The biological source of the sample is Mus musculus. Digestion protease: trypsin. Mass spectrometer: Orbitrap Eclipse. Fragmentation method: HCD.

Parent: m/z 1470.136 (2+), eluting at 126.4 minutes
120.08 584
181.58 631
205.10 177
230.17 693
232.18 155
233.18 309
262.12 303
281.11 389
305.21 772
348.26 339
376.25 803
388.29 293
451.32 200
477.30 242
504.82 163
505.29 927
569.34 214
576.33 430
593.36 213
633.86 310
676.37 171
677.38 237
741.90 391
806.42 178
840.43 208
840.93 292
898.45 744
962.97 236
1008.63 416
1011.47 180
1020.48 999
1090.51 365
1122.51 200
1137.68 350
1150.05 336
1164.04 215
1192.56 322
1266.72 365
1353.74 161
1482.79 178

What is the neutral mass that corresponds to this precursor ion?
M = (m/z − 1.00728) × 2 = 2938.257 Da.

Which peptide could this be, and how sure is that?
(tmtpro)-AEAK(tmtpro)EESEES(ph)DEDM(ox)GFGLFD (prob. 99%)

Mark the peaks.
281.11	y2
376.25	b1
505.29	b2
576.33	b3
1008.63	b4
1137.68	b5
1266.72	b6
1353.74	b7
1482.79	b8
840.93	b10-H3PO4++
898.45	b11-H3PO4++
962.97	b12-H3PO4++
1020.48	b13-H3PO4++
1122.51	b15-H3PO4++
348.26	a1
477.30	a2
205.10	int(GF)
262.12	int(GFG)
120.08	Imm-F
305.21	cleaved tag

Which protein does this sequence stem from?
Large ribosomal subunit protein uL10 (Rplp0, P14869), residues 298 to 317.